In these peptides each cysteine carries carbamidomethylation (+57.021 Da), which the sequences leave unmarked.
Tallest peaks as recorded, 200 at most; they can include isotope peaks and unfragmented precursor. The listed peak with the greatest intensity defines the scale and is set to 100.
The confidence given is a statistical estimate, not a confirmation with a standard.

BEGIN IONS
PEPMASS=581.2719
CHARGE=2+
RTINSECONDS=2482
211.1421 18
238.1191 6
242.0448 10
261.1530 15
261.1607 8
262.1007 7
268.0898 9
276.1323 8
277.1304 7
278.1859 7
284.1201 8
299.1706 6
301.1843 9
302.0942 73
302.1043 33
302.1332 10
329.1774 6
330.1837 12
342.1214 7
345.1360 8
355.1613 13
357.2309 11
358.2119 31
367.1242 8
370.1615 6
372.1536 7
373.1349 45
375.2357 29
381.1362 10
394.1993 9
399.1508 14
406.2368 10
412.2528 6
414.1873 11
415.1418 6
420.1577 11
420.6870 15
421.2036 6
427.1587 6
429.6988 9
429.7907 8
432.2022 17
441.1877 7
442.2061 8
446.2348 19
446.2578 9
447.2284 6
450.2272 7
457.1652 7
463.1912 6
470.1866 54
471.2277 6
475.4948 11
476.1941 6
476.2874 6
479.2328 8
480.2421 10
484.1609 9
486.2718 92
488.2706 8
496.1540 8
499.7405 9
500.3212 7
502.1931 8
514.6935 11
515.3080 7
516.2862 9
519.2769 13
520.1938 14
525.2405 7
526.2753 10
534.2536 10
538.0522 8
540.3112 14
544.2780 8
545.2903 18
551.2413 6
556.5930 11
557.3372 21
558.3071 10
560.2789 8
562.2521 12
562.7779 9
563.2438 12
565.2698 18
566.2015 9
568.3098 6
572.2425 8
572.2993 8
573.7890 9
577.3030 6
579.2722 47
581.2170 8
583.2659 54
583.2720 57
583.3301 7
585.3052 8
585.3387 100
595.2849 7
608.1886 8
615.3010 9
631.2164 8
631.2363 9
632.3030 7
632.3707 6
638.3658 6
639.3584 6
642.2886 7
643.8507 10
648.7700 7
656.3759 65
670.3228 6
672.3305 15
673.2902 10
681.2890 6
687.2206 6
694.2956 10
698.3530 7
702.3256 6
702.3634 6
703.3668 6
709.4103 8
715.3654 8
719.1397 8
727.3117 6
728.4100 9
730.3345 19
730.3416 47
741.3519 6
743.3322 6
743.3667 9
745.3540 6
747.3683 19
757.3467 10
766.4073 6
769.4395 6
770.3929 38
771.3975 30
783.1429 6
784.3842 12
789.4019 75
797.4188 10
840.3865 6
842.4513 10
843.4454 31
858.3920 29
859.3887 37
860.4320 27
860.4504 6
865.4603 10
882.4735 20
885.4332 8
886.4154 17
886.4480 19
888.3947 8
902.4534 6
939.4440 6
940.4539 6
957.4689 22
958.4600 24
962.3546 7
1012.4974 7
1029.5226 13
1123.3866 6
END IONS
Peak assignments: 432.2022 [y(4)], 579.2722 [y(5) +F], 789.4019 [y(7) +PI], 860.4504 [y(8) +A], 302.0942 [b(3) +DAD], 373.1349 [b(4) +A], 470.1866 [b(5) +P], 583.2720 [b(6) +I], 730.3416 [b(7) +F], 858.3920 [b(8) +Q], 957.4689 [b(9) +V], 562.2521 [y(5)-NH3], 842.4513 [y(8)-H2O], 958.4600 [y(9)-NH3], 565.2698 [b(6)-H2O], 840.3865 [b(8)-H2O], 939.4440 [b(9)-H2O], 940.4539 [b(9)-NH3], 345.1360 [a(4)], 284.1201 [internal-DAP], 299.1706 [internal-QVA], 355.1613 [internal-ADAP], 358.2119 [internal-PIF], 446.2348 [internal-FQVA], 486.2718 [internal-PIFQ], 585.3387 [internal-PIFQV], 656.3759 [internal-PIFQVA]
Peptide call: DADAPIFQVAD (99%)
PTMs: none | Chemical formula: C51H76N12O19 | Intensity explained: 38% | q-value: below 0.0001 | Protein: Electron transfer flavoprotein subunit alpha (CCNA_00763, A0A0H3C7R1) | Location: 280-290 | Stretches of unproven order: D1-D3, A10-D11

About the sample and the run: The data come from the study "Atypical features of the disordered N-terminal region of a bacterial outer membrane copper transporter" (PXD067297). Biological source: Caulobacter vibrioides NA1000. Experimental condition: strain: NA1000; medium: PYE. Digestion: trypsin. MS instrument: timsTOF Pro.